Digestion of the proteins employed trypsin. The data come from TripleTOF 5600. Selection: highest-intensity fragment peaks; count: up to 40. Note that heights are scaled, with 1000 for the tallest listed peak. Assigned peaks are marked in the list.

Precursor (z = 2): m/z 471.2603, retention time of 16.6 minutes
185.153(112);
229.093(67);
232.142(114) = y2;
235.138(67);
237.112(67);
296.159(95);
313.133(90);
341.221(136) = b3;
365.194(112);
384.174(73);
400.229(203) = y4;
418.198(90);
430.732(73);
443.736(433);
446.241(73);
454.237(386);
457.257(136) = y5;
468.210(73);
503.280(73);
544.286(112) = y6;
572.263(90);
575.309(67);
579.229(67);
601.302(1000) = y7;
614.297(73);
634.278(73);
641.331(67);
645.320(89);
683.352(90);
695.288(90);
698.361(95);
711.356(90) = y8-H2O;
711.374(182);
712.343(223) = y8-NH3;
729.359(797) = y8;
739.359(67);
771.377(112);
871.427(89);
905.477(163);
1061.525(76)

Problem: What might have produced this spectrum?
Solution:
1. LVQGSGPAGR (prob. 99%)

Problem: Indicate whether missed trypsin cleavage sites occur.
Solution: No missed cleavages.